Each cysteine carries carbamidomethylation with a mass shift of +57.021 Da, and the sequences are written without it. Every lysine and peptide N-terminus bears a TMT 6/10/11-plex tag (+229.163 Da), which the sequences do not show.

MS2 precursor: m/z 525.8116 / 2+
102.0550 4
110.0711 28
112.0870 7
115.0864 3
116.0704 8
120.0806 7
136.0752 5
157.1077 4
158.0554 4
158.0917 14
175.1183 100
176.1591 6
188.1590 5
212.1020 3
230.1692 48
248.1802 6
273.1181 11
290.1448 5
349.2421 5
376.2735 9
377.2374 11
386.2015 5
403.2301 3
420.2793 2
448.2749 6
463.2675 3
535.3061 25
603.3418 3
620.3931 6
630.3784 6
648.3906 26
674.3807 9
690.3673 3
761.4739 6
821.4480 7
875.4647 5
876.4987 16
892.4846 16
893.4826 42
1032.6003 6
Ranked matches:
1. FASIIDR	60%
2. FASLIDR	40%
The I/L forms fit the peaks equally well.
Precursor neutral mass: 1049.609 Da
Interpreted peaks (first sequence):
175.1183  y1
290.1448  y2
403.2301  y3
603.3418  y5
674.3807  y6
377.2374  b1
448.2749  b2
535.3061  b3
648.3906  b4
761.4739  b5
876.4987  b6
157.1077  y1-H2O
158.0917  y1-NH3
273.1181  y2-NH3
386.2015  y3-NH3
630.3784  b4-H2O
349.2421  a1
420.2793  a2
620.3931  a4
112.0870  imm(R-NH3)
120.0806  imm(F)
230.1692  tag ion

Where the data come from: The sample material stems from Nematostella vectensis. Digestion: trypsin. Measurements were performed with Q Exactive as the instrument.